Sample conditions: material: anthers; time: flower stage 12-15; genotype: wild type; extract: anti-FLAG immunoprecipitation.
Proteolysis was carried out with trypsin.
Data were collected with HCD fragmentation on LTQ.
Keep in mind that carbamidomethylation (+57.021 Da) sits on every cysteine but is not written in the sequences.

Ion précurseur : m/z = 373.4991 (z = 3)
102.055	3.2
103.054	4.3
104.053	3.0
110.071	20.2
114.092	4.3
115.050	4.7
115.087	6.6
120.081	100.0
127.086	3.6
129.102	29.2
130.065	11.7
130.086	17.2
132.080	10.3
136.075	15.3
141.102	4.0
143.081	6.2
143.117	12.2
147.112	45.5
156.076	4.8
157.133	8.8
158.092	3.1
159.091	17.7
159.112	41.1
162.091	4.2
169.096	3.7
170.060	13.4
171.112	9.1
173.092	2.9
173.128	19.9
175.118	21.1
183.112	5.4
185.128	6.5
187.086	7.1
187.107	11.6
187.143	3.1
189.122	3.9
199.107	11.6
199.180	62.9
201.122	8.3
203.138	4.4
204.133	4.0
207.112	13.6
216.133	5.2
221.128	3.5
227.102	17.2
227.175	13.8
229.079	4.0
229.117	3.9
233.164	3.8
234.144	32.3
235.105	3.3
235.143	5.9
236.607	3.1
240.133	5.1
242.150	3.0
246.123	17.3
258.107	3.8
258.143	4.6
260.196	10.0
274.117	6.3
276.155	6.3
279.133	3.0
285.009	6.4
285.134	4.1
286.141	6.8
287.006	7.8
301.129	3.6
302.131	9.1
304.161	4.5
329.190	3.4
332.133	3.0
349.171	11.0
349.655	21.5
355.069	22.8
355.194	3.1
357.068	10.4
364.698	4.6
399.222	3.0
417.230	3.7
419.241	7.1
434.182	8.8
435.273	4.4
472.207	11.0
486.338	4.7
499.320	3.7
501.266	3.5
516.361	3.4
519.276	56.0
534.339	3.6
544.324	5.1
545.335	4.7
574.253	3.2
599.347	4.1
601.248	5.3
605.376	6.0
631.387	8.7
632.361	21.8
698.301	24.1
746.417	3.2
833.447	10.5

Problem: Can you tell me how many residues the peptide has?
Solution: A total of 8 residues.

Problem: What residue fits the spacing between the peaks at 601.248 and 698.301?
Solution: Observed difference: 97.053. Matching residue: proline (P). Residue mass: 97.053.

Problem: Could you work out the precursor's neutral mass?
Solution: 1117.475 Da = 3 × (m/z − 1.00728).

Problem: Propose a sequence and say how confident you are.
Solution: FSWPEHCR - 0.98

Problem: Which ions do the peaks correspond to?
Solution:
| m/z | ion |
|---|---|
| 102.055 | imm. E |
| 110.071 | imm. H |
| 120.081 | imm. F |
| 158.092 | y1-NH3+ |
| 159.091 | imm. W |
| 175.118 | y1+ |
| 207.112 | a2+ |
| 235.105 | b2+ |
| 236.607 | y3++ |
| 301.129 | y4++ |
| 349.655 | y5++ |
| 434.182 | y6-NH3++ |
| 472.207 | y3+ |
| 601.248 | y4+ |
| 698.301 | y5+ |